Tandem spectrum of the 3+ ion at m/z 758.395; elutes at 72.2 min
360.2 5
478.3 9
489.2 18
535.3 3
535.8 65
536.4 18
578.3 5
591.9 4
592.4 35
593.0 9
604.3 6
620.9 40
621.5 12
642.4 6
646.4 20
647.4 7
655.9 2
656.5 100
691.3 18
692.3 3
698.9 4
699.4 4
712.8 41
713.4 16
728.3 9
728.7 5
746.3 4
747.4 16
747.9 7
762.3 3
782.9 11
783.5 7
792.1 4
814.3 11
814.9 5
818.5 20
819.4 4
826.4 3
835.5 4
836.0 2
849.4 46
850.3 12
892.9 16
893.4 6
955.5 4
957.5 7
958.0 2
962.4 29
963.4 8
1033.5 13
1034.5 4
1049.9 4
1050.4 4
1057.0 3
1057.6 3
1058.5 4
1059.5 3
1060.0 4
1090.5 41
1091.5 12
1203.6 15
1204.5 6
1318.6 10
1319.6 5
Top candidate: [+304.2071]-IIDTAHDLGALSASDEGQR
Reliability: very high
Close rivals: -
Chemical formula: C89[13C]7H158N26[15N]2O35 | Backbone bonds with an ion: 13 of 18 | Protein's organism: Streptomyces formicae
Assignments: 360.2: y3 | 478.3: b6 2+ | 489.2: y4 | 535.8: b7 2+ | 592.4: b8 2+ | 604.3: y5 | 620.9: b9 2+ | 646.4: b3 | 656.5: b10 2+ | 691.3: y6 | 692.3: y6 isotope | 712.8: b11 2+ | 728.3: y14 2+ | 747.4: b4 or b12-H2O 2+ | 762.3: y7 | 782.9: b13-H2O 2+ | 792.1: b13 2+ | 814.3: y16 2+ | 818.5: b5 | 819.4: b5 isotope | 835.5: b14 2+ | 849.4: y8 | 850.3: y8 isotope | 892.9: b15 2+ | 955.5: b6 | 957.5: b16 2+ | 962.4: y9 | 963.4: y9 isotope | 1033.5: y10 | 1034.5: y10 isotope | 1090.5: y11 | 1091.5: y11 isotope | 1203.6: y12 | 1204.5: y12 isotope | 1318.6: y13 | 1319.6: y13 isotope

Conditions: This sample is of Streptomyces formicae origin. Sample conditions: material: whole-cell biomass; medium: SFM agar; time: 5 days growth. Peptides were generated by digestion with trypsin. Spectra from Orbitrap Eclipse, fragmentation method CID. Expect fragment mass errors of up to 0.5 m/z.